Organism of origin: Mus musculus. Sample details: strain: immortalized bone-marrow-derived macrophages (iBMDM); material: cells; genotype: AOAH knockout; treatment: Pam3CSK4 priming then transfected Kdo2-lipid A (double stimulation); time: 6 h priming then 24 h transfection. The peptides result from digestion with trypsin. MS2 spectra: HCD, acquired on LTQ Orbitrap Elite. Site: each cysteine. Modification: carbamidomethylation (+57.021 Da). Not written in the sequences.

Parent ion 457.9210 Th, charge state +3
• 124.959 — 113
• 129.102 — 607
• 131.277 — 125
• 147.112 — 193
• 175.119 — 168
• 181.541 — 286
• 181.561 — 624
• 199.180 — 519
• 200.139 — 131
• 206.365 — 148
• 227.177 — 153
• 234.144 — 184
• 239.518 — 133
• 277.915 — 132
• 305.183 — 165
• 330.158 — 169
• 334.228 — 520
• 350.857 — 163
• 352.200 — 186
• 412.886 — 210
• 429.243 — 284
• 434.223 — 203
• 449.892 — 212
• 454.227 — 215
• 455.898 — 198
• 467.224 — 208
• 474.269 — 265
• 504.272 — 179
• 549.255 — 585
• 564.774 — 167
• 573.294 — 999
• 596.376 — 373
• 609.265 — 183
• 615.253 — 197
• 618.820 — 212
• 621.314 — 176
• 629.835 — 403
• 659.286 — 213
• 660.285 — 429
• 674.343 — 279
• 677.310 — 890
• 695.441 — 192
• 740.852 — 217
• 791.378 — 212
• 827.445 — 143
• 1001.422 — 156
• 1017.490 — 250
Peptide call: LLKGPSVQDEASK (confidence 0.99)
Modifications: none
Molecular formula: C59H102N16O21
Theoretical neutral mass: 1370.7405 Da
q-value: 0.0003
Taxon: Mus musculus
Observed mass: 1370.741 Da
Residues whose order the peaks leave open: G4-S6
Fragment annotation:
  129.102 y1-H2O
  147.112 y1
  199.180 a2
  227.177 b2
  234.144 y2
  305.183 y3
  330.158 y6-H2O²⁺
  434.223 y4
  549.255 y5
  564.774 y11-NH3²⁺
  573.294 y11²⁺
  596.376 b6
  621.314 y12-NH3²⁺
  629.835 y12²⁺
  660.285 y6-NH3
  677.310 y6
  695.441 b7
  1017.490 y10